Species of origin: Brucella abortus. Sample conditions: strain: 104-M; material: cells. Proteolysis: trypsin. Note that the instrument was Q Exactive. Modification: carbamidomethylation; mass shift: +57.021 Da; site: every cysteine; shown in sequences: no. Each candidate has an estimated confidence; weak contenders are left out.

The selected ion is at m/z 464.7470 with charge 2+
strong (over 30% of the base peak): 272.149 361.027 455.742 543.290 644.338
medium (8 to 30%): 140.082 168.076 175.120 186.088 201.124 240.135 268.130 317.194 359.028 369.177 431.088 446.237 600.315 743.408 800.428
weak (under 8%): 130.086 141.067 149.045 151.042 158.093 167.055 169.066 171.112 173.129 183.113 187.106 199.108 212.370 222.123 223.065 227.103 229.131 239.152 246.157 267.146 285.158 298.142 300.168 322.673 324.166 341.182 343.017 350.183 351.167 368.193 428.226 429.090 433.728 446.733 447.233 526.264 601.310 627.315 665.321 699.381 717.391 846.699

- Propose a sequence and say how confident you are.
  QGVTPEAAR (prob. 0.99)

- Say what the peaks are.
  a2+	158.093
b2-H2O+	168.076
internal TP-CO	171.112
internal VT-CO	173.129
y1+	175.120
internal VT-H2O	183.113
b2+	186.088
internal TP	199.108
internal VT	201.124
internal PE	227.103
y2-NH3+	229.131
y2+	246.157
b3-H2O+	267.146
b3-NH3+	268.130
y5++	272.149
b3+	285.158
internal PEA	298.142
y3-NH3+	300.168
y3+	317.194
y6++	322.673
b4-H2O+	368.193
b4-NH3+	369.177
y4-H2O+	428.226
y4+	446.237
precursor-H2O++	455.742
y5-NH3+	526.264
y5+	543.290
y6-NH3+	627.315
y6+	644.338
b7-H2O+	665.321
y7+	743.408
y8+	800.428

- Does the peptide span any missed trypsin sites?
  There are none.

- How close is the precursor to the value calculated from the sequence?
  Since the calculated m/z is 464.7460, the error works out to +2.2 ppm.

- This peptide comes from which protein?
  MaeB, NADP-dependent malic enzyme (maeB, Q57DB2), residues 531 to 539.